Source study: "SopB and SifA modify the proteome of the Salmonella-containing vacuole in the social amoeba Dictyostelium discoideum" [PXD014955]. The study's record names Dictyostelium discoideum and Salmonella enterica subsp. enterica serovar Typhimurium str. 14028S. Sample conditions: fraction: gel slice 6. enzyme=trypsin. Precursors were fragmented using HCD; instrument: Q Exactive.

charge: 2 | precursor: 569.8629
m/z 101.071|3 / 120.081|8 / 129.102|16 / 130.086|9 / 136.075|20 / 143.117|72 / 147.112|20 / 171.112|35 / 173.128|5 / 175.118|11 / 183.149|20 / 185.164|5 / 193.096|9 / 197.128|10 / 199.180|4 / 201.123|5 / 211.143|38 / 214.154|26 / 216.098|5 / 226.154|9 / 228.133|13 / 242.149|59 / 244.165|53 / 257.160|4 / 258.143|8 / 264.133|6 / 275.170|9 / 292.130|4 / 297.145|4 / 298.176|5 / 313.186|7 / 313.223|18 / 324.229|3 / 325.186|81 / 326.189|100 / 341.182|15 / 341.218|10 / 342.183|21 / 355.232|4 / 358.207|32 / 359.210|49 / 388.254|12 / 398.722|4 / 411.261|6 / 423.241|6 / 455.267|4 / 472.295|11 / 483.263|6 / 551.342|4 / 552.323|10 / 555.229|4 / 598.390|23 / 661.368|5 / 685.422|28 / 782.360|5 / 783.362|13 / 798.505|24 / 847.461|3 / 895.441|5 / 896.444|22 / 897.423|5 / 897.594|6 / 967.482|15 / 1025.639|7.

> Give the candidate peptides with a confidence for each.
LGAVISPIIQK
Probability: 0.99

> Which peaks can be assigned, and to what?
101.071 = Imm-Q, 129.102 = y1-H2O, 130.086 = y1-NH3, 143.117 = a2, 147.112 = y1, 171.112 = b2, 214.154 = a3, 228.133 = internal-GAV, 242.149 = b3, 257.160 = y2-H2O, 258.143 = y2-NH3, 275.170 = y2, 298.176 = internal-ISP, 313.223 = a4, 324.229 = internal-PII, 341.218 = b4, 355.232 = internal-IIQ, 388.254 = y3, 411.261 = internal-ISPI, 598.390 = y5, 685.422 = y6, 798.505 = y7, 1025.639 = y10

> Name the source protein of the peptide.
Esterase, SGNH hydrolase-type (DDB_G0287647, Q54K12, Dictyostelium discoideum), residues 407 to 417.

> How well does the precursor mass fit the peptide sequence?
Using the theoretical m/z of 569.8633, one obtains an error of -0.8 ppm.

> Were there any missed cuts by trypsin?
No site was missed.